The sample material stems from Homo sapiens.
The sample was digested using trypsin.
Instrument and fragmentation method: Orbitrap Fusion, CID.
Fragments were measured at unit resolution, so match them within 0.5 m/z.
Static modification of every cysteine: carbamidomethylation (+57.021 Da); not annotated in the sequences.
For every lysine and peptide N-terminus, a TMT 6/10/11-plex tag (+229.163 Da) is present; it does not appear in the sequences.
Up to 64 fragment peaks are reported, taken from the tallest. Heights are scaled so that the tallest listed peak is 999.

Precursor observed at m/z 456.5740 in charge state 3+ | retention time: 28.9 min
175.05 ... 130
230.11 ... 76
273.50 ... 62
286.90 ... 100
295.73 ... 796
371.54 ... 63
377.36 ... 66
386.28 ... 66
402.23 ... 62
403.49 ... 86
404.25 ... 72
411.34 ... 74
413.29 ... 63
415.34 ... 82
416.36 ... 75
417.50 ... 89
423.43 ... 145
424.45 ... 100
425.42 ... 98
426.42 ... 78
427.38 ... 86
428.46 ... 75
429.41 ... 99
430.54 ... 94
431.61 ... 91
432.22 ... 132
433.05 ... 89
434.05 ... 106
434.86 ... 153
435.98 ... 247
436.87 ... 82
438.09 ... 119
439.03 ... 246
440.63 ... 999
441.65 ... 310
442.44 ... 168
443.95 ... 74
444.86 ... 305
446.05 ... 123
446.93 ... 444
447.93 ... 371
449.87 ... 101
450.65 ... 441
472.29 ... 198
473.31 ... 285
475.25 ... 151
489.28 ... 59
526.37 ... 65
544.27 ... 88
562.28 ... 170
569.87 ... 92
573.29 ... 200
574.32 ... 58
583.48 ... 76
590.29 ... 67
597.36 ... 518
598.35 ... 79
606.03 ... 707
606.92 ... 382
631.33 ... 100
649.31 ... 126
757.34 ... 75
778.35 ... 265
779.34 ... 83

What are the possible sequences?
1) SSASSETGTRR, very strong

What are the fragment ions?
y(1)	175.05
y(5)++	295.73
b(2)-H2O	386.28
y(3)	432.22
b(7)++	440.63
y(8)++	446.93
prec-H2O+++	450.65
y(4)-NH3	472.29
b(3)	475.25
y(4)	489.28
y(10)++	526.37
b(4)-H2O	544.27
b(4)	562.28
y(5)-NH3	573.29
y(5)-NH3 M+1	574.32
y(5)	590.29
b(10)++	597.36
b(5)-H2O	631.33
b(5)	649.31
b(6)	778.35
b(6) M+1	779.34

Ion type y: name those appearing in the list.
y1, y3, y4, y5, y8 and y10.

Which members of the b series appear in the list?
b3, b4, b5, b6, b7 and b10.

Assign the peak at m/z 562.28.
Peak at m/z 562.28, assigned b(4): the first 4 residues (SSAS), charge 1+.

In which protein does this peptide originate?
Scaffold attachment factor B1 (SAFB, Q15424), residues 20 to 30.